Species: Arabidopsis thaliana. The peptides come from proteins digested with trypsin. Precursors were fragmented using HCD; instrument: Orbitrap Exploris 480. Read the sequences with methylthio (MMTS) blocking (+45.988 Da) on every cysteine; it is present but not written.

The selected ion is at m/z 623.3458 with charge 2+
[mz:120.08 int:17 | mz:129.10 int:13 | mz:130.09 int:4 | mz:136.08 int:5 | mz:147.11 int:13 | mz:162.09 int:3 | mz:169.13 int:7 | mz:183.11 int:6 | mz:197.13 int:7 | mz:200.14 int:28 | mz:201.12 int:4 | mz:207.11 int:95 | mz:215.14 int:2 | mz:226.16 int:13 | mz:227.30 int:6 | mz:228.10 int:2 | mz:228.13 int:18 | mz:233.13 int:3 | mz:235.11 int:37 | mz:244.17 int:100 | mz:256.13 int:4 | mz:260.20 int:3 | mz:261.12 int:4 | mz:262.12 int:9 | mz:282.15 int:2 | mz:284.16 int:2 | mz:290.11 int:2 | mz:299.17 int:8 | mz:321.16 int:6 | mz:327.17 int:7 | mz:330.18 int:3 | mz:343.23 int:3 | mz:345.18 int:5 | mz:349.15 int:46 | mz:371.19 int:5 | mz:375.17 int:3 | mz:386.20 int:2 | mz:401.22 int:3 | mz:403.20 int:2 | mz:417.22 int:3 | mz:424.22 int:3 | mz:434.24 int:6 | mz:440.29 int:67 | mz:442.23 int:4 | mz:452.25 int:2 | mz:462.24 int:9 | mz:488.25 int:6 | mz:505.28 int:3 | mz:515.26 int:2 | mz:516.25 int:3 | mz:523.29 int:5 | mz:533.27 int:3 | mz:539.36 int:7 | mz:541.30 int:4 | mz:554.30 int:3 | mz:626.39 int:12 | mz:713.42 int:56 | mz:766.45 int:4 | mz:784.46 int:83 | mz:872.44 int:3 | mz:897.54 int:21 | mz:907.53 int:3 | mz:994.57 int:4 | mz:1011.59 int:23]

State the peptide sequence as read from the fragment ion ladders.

For the precursor at m/z 623.3458 in charge state 2+, the neutral mass is 1244.677 Da.

y series from the C-terminal end, starting value H2O + H+ (19.018):
y1 147.11: +128.09 = K
y2 244.17: +97.06 = P
y3 343.23: +99.06 = V
y4 440.29: +97.06 = P
y5 539.36: +99.07 = V
y6 626.39: +87.03 = S
y7 713.42: +87.03 = S
y8 784.46: +71.04 = A
y9 897.54: +113.08 = L/I
y10 1011.59: +114.05 = N
Gap from the last y ion to MH+: 234.09 = a gap (could be A + Y, or F + S, or H + P, in either order)

The b series is read from the N-terminus and starts from a proton (1.007):
b2 235.11: +234.10 = a gap (could be A + Y, or F + S, or H + P, in either order)
b3 349.15: +114.04 = N
b4 462.24: +113.09 = L/I
b5 533.27: +71.03 = A

Reading, N- to C-terminus: <gap 234.10>NLASSVPVPK (unresolved stretches are given as masses). L = Leu or Ile.

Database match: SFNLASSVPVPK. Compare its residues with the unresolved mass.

SF weighs 234.100, for the gap of 234.10.
Its calculated mass is 1244.676 Da, and the precursor gives 1244.677.

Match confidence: confident
What each peak is:
ion	m/z
y2+	244.17
a2+	207.11
y8+	784.46
y4+	440.29
y7+	713.42
b3+	349.15
b2+	235.11
internal-NL-CO	200.14
y10+	1011.59
y9+	897.54
internal-NL	228.13
immonium F	120.08
y1+	147.11
y1-H2O+	129.10
y2-H2O+	226.16
y6+	626.39
b4+	462.24
internal-FN	262.12
internal-NLA	299.17
internal-VP	197.13
y5+	539.36
internal-VP-CO	169.13
a4+	434.24
a3+	321.16
internal-SSVP	371.19
internal-ASSV	345.18
y8-H2O+	766.45
y10-NH3+	994.57
y1-NH3+	130.09
y3+	343.23
b5-NH3+	516.25
b5+	533.27
a5+	505.28
internal-NLAS	386.20
b5-H2O+	515.26
internal-SVP	284.16